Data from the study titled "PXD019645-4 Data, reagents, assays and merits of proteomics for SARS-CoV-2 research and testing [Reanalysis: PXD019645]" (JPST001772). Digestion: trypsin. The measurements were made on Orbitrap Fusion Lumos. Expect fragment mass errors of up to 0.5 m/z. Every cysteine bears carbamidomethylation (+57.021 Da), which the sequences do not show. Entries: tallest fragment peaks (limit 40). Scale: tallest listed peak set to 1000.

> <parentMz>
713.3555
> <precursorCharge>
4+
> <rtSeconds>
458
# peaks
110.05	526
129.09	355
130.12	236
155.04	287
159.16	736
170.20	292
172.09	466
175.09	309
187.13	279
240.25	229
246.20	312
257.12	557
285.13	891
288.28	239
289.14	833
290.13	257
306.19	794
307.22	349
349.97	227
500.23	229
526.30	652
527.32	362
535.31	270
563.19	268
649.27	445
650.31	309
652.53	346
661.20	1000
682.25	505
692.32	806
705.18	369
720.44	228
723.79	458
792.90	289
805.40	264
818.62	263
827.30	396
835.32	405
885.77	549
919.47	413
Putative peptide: GNLLHFPSSQGEEEKEKLEGDHTIR
ID confidence: 0.99
PTMs: none
Elemental formula: C122H192N36O43
Mass error: -0.5 ppm
Explained intensity: 40%
Measured neutral mass: 2849.393 Da
Residues the ladder does not order: G1-N2, L4-H5, P7-Q10, G11-E12, E13-E19, G20-D21, H22-T23
What each peak is:
* 175.09 = y1
* 288.28 = y2
* 526.30 = y4
* 349.97 = y6++
* 792.90 = y13++
* 885.77 = y15++
* 723.79 = y19+++
* 172.09 = b2
* 285.13 = b3
* 535.31 = b5
* 682.25 = b6
* 155.04 = b2-NH3
* 257.12 = a3
* 818.62 = b15-H2O++ or y21+++
* 827.30 = y7 or b15++
* 110.05 = immonium H